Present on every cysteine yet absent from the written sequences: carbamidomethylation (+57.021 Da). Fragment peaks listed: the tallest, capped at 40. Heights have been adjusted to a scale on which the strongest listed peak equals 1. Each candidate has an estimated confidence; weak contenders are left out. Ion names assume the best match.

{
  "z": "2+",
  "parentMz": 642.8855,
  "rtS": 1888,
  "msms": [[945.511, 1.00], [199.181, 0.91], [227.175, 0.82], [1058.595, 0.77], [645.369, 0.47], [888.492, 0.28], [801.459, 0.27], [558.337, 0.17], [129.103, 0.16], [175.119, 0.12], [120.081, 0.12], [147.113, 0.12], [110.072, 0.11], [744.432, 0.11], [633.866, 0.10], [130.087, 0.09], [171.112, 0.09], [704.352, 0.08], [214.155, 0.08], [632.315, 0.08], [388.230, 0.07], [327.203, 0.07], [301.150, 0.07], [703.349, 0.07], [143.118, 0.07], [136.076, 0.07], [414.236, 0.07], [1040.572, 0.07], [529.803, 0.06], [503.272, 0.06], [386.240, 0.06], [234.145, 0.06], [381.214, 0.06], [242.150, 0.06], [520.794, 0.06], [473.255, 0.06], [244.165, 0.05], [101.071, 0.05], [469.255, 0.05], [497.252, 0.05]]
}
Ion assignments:
- y1, 175.119
- y4, 388.230
- y6, 558.337
- y7, 645.369
- y8, 744.432
- y9, 801.459
- y10, 888.492
- y11, 945.511
- y11++, 473.255
- y12, 1058.595
- y12++, 529.803
- b2, 227.175
- y12-H2O++, 520.794
- a2, 199.181
- internal IG-CO, 143.118
- internal IG, 171.112
- internal GLA, 242.150
- internal GSGV, 301.150
- internal LAAA, 327.203
Peptide: IIIGSGVSGLAAAR
Match confidence: almost certain, 99%
Modifications: none; Calculated mass: 1283.7561 Da; Error: +0.2 ppm; Intensity explained: 77%; Bond coverage: 9 of 13; Source protein: Lysine-specific histone demethylase 1A (KDM1A, O60341); Species: Homo sapiens; Neutral mass: 1283.756 Da; Order not fixed by the main ion series: G9-L10

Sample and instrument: organism=Homo sapiens. The sample: run type: fraction series; strain: MHCC97H; material: cells; health: hepatocellular carcinoma; method: Q Exactive, data-dependent LC-MS/MS; fraction: fraction 17. The technique used to fragment the peptides was HCD.